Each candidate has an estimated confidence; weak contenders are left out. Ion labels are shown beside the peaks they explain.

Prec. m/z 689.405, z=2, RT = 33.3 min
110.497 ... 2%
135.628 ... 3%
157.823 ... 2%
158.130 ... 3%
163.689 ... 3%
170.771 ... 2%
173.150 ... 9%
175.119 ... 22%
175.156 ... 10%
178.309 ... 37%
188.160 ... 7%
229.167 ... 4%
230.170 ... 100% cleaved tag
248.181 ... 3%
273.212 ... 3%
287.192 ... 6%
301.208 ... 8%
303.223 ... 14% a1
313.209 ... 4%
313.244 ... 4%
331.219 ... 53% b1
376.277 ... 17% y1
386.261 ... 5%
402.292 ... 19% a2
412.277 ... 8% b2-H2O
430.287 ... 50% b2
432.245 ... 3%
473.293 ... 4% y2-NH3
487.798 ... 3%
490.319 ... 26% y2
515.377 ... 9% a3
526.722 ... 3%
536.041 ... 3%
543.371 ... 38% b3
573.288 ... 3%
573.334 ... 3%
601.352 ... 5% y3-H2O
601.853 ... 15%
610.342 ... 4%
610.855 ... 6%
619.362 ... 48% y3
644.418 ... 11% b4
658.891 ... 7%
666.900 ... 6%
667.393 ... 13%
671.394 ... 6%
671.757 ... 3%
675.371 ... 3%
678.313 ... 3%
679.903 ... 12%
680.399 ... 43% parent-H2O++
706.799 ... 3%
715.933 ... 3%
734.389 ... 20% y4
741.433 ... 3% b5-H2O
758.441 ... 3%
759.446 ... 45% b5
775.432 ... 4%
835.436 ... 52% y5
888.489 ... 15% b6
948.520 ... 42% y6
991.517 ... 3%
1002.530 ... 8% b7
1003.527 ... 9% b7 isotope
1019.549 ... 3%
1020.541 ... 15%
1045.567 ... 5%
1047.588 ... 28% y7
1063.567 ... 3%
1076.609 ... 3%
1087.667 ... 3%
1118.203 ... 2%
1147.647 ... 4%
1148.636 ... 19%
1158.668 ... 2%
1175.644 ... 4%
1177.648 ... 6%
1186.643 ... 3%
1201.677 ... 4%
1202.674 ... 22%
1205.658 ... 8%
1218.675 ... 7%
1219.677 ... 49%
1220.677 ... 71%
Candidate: [+229.1629]-TVITDENK[+229.1629]
Probability correct: 99%
Other possibilities: none found
PTMs: a TMT 6/10/11-plex tag on the N-terminus and a TMT 6/10/11-plex tag on K8 | Share of listed intensity explained: 58% | Cleavages seen: 7 of 7 | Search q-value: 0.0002 | From protein: Uncharacterized protein At5g48480 (At5g48480, Q9LV66) | Residues: 157-164 | Species: Arabidopsis thaliana | Precursor neutral mass: 1376.795 Da

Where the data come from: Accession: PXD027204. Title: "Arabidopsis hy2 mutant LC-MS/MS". Taxonomy: Arabidopsis thaliana. Sample details: strain: Col-4; material: seedlings; genotype: wild type; medium: half-strength Murashige and Skoog, 1% sucrose, agar; fraction: 5. The proteins were cleaved with trypsin. Fragmentation: HCD; instrument: Orbitrap Fusion Lumos.